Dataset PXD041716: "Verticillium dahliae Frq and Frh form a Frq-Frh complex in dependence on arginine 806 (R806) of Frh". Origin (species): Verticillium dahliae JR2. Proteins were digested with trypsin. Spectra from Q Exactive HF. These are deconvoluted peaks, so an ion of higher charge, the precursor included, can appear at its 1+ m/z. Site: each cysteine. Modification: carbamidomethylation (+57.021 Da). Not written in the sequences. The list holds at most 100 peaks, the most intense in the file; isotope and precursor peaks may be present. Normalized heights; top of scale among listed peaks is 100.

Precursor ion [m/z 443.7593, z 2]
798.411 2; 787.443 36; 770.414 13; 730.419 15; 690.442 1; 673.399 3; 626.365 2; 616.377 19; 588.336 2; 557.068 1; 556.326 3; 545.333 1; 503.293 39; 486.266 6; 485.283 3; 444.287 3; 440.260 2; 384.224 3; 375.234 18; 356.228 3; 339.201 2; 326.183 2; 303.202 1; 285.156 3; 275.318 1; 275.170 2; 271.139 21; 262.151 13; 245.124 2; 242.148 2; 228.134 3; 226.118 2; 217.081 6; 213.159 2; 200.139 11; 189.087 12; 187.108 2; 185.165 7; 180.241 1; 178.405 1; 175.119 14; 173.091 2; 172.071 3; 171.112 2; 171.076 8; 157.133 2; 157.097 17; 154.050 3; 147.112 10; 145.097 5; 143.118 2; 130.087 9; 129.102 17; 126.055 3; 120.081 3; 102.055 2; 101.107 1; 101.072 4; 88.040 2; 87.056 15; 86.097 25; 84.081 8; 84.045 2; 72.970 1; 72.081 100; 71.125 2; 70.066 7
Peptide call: VGNLQLSR [high]
Modifications: none | Molecular formula: C37H67N13O12 | Calculated monoisotopic mass: 885.5032 Da | Precursor error: +0.9 ppm | Bonds covered: 7 of 7 | Order not fixed by the main ion series: none
Labelled peaks: y1 = 175.119, y2 = 262.151, y3 = 375.234, y4 = 503.293, y5 = 616.377, y6 = 730.419, y7 = 787.443, b2 = 157.097, b3 = 271.139, b4 = 384.224, y2-NH3 = 245.124, y4-H2O = 485.283, y4-NH3 = 486.266, y7-NH3 = 770.414, a2 = 129.102, a4 = 356.228, internal GN = 172.071, internal NL-CO = 200.139, internal NL = 228.134, internal LQ = 242.148, internal GNL = 285.156, imm. V = 72.081, imm. Q-NH3 = 84.045, imm. L/I = 86.097, imm. N = 87.056, imm. Q = 101.072